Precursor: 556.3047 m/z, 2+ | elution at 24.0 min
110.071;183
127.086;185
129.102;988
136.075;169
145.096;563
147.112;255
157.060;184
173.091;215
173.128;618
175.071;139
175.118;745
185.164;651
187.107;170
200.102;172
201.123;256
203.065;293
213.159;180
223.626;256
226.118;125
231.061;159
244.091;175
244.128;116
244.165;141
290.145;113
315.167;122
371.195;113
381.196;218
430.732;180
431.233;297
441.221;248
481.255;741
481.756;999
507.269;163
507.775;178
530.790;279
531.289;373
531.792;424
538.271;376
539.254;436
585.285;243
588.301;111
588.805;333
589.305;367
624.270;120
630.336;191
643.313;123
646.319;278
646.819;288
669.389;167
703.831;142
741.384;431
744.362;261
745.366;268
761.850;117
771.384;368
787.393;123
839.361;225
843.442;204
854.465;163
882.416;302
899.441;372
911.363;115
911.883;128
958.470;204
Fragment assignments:
147.112 y1 +K
585.285 y5
771.384 y7 +SV
899.441 y8 +Q
213.159 b2 +VI
129.102 y1-H2O
882.416 y8-NH3
441.221 y8-H2O^2
185.164 a2
136.075 Imm-Y
Best match: VIQSVSSYTK
Confidence: 0.90
Alternatives: nothing close
Modifications: none
Molecular formula: C49H82N12O17
Precursor error: +2.5 ppm
Backbone bonds with an ion: 4 of 9
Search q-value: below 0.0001
Stretches of unproven order: V1-I2, S4-V5, S6-T9

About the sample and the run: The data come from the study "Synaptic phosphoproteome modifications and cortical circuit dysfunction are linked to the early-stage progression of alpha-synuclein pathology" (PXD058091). This sample is of Mus musculus origin. Proteins were cut into peptides with trypsin. Note that the data were acquired on Orbitrap Fusion Lumos with HCD fragmentation.